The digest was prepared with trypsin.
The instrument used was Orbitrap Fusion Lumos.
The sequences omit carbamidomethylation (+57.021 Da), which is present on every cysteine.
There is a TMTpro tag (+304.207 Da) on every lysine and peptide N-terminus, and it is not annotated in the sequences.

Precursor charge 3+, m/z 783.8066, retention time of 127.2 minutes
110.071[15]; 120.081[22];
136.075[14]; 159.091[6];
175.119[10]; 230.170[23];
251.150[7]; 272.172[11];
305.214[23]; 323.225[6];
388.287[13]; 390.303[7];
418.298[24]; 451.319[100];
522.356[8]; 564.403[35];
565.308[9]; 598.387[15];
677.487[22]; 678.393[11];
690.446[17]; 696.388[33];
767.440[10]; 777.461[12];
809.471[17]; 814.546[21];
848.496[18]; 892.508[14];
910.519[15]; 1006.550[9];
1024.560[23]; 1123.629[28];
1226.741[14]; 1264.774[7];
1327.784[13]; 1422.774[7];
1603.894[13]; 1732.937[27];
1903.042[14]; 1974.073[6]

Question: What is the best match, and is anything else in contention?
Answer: IYDITNVLEGIHLIK
Assignment confidence: 99%

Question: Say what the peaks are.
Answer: {"110.07": "immonium H", "136.08": "immonium Y", "251.15": "internal IH", "305.21": "tag ion", "390.30": "a1", "418.30": "b1", "451.32": "y1", "564.40": "y2", "677.49": "y3", "696.39": "b3", "809.47": "b4", "814.55": "y4", "892.51": "b5-H2O", "910.52": "b5", "1006.55": "b6-H2O", "1024.56": "b6", "1123.63": "b7", "1422.77": "b10"}

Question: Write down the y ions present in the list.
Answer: y1, y2, y3 and y4.